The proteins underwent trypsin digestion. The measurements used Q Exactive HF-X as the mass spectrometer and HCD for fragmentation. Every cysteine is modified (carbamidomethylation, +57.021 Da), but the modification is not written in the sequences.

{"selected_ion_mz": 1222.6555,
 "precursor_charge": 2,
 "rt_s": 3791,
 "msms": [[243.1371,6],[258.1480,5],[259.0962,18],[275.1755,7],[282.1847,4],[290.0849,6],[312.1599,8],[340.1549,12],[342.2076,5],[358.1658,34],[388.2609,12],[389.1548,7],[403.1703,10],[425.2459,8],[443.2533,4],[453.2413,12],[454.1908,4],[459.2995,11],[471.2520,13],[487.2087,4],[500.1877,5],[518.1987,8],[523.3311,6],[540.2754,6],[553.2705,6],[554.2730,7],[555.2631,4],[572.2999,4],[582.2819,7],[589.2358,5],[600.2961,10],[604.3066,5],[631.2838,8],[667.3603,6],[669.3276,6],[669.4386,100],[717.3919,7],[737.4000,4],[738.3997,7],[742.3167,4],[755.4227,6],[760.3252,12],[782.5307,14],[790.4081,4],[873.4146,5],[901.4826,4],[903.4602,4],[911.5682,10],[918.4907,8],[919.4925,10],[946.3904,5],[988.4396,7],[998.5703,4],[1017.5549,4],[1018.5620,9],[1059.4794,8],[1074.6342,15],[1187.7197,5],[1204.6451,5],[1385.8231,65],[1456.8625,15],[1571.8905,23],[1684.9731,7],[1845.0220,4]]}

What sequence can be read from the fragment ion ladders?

Precursor (2+) at m/z 1222.6555: neutral mass 2443.296 Da.

The y-ion series, read from the C-terminus, with a start of 19.018 (water plus a proton):
y2 275.1755: +256.1577 = a gap (could be K + Q, in either order)
y3 388.2609: +113.0854 = L/I
y4 459.2995: +71.0386 = A
y6 669.4386: +210.1391 = a gap (could be L/I + P, in either order)
y7 782.5307: +113.0921 = L/I
y8 911.5682: +129.0375 = E
y9 1074.6342: +163.0660 = Y
y10 1187.7197: +113.0855 = L/I
y12 1385.8231: +198.1034 = a gap (could be P + T, in either order)
y13 1456.8625: +71.0394 = A
y14 1571.8905: +115.0280 = D
y15 1684.9731: +113.0826 = L/I
y16 1845.0220: +160.0489 = C(+57.02)
MH+ minus the last y ion: 599.28 = residues not identified by this step

The b series goes from the N-terminus, and its starting value is a proton (1.007):
b2 259.0962: +258.0889 = a gap consistent with E + E
b3 358.1658: +99.0696 = V
b4 471.2520: +113.0862 = L/I
b5 600.2961: +129.0441 = E
b6 760.3252: +160.0291 = C(+57.02)
b7 873.4146: +113.0894 = L/I
b8 988.4396: +115.0250 = D
b9 1059.4794: +71.0398 = A

Combined: (258.0889 Da)VLECLDA(198.1034 Da)LYEL(210.1391 Da)AL(256.1577 Da). These steps give only the mass of each gap. Read L as L or I.

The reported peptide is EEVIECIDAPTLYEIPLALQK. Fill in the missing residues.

- EE: calculated 258.085, observed 258.0889
- PT: calculated 198.100, observed 198.1034
- PL: calculated 210.137, observed 210.1391
- QK: calculated 256.154, observed 256.1577
Total: 2443.256 Da calculated, 2443.296 Da from the precursor.

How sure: 99%
Fragment assignments: y2+ at 275.1755, y3+ at 388.2609, y4+ at 459.2995, y6+ at 669.4386, y7+ at 782.5307, y8+ at 911.5682, y9+ at 1074.6342, y10+ at 1187.7197, y12+ at 1385.8231, y13+ at 1456.8625, y14+ at 1571.8905, y15+ at 1684.9731, y16+ at 1845.0220, b2+ at 259.0962, b3+ at 358.1658, b4+ at 471.2520, b5+ at 600.2961, b6+ at 760.3252, b7+ at 873.4146, b8+ at 988.4396, b9+ at 1059.4794, y2-NH3+ at 258.1480, b3-H2O+ at 340.1549, b4-H2O+ at 453.2413, b5-H2O+ at 582.2819, b6-H2O+ at 742.3167, a4+ at 443.2533, a5+ at 572.2999, int. IE at 243.1371, int. PLA at 282.1847, int. EC at 290.0849, int. EVI at 342.2076, int. CID at 389.1548, int. IEC at 403.1703, int. ECID at 518.1987, int. PLALQ at 523.3311, int. PTLYE at 604.3066, int. PTLYEI at 717.3919